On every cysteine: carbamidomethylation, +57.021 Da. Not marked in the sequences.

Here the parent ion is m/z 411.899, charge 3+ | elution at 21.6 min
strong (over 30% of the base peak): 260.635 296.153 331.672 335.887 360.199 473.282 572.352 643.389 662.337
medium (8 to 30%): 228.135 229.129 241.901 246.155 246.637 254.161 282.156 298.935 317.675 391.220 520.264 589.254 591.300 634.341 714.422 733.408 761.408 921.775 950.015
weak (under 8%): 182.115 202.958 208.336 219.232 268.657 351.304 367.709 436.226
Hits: {"PRHEAAVLNAR": "confident"}
Formula: C52H88N20O15
Intensity explained: 74%
Observed mass: 1232.675 Da
Peptide ends: one end was not made by the enzyme
Stretches of unproven order: P1-R2, A10-R11
Fragment ions: 228.135 -> int LN | 229.129 -> y2-NH3 | 246.155 -> y2 | 254.161 -> b2 | 260.635 -> b4 2+ | 296.153 -> b5 2+ | 331.672 -> b6 2+ | 360.199 -> y3 | 391.220 -> b3 | 473.282 -> y4 | 520.264 -> b4 | 572.352 -> y5 | 591.300 -> b5 | 634.341 -> a6 | 643.389 -> y6 | 662.337 -> b6 | 714.422 -> y7 | 733.408 -> a7 | 761.408 -> b7

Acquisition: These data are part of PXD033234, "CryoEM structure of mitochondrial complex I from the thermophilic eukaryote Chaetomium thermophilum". Material from Thermochaetoides thermophila was analysed. Mitochondrial complex I was purified from the thermophilic fungus Chaetomium thermophilum for a cryo-EM structure study. A single proteomic run checks the protein composition of the purified complex. Sample conditions: material: purified mitochondrial complex I. Proteolysis: trypsin. The measurements used Orbitrap Fusion Lumos as the mass spectrometer and HCD for fragmentation.